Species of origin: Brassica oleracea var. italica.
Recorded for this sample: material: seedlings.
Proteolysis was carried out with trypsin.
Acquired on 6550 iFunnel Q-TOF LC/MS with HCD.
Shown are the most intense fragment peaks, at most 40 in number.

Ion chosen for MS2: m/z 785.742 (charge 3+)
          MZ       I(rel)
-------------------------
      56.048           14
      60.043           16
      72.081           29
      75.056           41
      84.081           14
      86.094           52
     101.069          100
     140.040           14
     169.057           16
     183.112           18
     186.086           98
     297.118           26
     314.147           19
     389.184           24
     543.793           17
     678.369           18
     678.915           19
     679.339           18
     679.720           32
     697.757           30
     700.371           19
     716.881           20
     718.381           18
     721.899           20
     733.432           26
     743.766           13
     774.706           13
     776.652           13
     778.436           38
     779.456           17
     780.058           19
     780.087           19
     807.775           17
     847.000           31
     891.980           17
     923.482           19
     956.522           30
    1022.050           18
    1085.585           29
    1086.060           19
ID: GQQMQQVISRIYQTATHLPR
Chance of being right: 85%
PTMs: none | Calculated monoisotopic mass: 2354.2277 Da | Cleavages seen: 7 of 19 | Source protein: Bifunctional inhibitor/plant lipid transfer protein/seed storage helical domain-containing protein (BOLC3T13500H, A0A3P6A066) | Position in protein: 145-164 | Neutral mass: 2354.204 Da | Specificity: one end was not made by the enzyme
Interpreted peaks: 186.086 b2, 86.094 imm. L/I, 778.436 y13²⁺, 72.081 imm. V, 1085.585 y18²⁺, 297.118 b3-NH3, 721.899 y12²⁺, 716.881 b12²⁺, 314.147 b3, 780.087 precursor-NH3³⁺, 678.369 y11²⁺, 543.793 y9²⁺, 60.043 imm. S